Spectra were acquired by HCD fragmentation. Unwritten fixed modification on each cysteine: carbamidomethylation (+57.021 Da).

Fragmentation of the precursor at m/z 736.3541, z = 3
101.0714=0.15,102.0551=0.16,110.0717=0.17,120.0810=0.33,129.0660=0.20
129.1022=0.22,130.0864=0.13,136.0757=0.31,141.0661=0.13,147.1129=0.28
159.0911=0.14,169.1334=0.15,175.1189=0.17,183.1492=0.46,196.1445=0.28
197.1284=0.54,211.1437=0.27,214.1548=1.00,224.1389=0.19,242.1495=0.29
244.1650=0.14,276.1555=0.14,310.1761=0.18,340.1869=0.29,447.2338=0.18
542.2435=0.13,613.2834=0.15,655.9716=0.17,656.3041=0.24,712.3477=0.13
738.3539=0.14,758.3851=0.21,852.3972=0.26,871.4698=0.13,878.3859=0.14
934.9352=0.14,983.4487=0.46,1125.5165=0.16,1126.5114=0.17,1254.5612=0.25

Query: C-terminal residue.
K (lysine).

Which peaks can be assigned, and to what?
147.1129 is y1, 310.1761 is y2, 447.2338 is y3, 738.3539 is y5, 852.3972 is y6, 1125.5165 is y8, 1254.5612 is y9, 878.3859 is y14++, 934.9352 is y15++, 983.4487 is y16++, 655.9716 is y16+++, 242.1495 is b2, 129.1022 is y1-H2O, 130.0864 is y1-NH3, 224.1389 is b2-H2O, 101.0714 is a1, 214.1548 is a2, 183.1492 is internal LP-CO, 211.1437 is internal LP, 340.1869 is internal PLE, 542.2435 is internal PLESD, 613.2834 is internal PLESDA, 102.0551 is imm E, 110.0717 is imm H, 136.0757 is imm Y, 656.3041 is y16+++ iso1, 1126.5114 is y8 iso1

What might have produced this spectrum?
QLPLESDAVECLNYQHYK
Confidence: confident